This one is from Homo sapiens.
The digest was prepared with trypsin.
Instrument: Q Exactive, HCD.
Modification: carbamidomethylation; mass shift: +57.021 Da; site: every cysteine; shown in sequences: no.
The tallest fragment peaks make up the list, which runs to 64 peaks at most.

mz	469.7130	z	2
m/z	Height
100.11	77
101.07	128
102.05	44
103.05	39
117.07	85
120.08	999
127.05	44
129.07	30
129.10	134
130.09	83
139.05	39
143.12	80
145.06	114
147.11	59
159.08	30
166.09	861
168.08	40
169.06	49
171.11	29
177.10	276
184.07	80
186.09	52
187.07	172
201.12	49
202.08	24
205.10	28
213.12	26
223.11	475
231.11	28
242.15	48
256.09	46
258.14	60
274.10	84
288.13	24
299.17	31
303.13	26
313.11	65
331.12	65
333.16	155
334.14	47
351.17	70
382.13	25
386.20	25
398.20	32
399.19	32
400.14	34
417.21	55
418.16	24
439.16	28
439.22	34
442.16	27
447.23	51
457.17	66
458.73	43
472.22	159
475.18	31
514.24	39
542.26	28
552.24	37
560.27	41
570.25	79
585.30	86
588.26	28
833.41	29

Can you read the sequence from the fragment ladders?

In neutral form, the 2+ precursor at m/z 469.7130 has a mass of 937.411 Da.

y ladder, starting at 19.018 for water plus a proton, read from the C-terminus:
y1 166.09: +147.07 = F
y2 223.11: +57.02 = G
y3 351.17: +128.06 = Q
Between the last y ion and the whole peptide (MH+): 587.25 = unidentified residues

b ions: N-terminus first, starting mass one proton (1.007):
b2 145.06: +144.05 = a gap (could be G + S, in either order)
b3 202.08: +57.02 = G
b4 331.12: +129.04 = E
b5 418.16: +87.04 = S
b6 475.18: +57.02 = G
b7 588.26: +113.08 = L/I
What remains between the final b ion and the whole peptide (MH+, less water)? 332.15 = unidentified residues

What the steps support is <gap 144.05>GESGLQGF; they leave the rest open. Mass does not tell L from I, so L stands for either.

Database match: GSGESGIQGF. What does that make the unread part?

GS accounts for the 144.05 gap (calc. 144.053).
Calculated mass 937.414 Da; observed 937.411 Da.

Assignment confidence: 99%
Matched peaks:
imm Q: 101.07
imm E: 102.05
a2: 117.07
imm F: 120.08
b2-H2O: 127.05
int. GI-CO: 143.12
b2: 145.06
int. GE-CO: 159.08
y1: 166.09
int. GE-H2O: 169.06
int. GI: 171.11
b3-H2O: 184.07
int. QG: 186.09
int. GE: 187.07
b3: 202.08
y2-H2O: 205.10
y2: 223.11
int. IQ: 242.15
int. SGE-H2O: 256.09
int. SGI: 258.14
int. SGE: 274.10
int. GIQ: 299.17
a4: 303.13
b4-H2O: 313.11
b4: 331.12
y3-H2O: 333.16
y3-NH3: 334.14
y3: 351.17
int. SGIQ: 386.20
b5-H2O: 400.14
b5: 418.16
b6-H2O: 457.17
b6: 475.18
a7: 560.27
b7-H2O: 570.25
b7: 588.26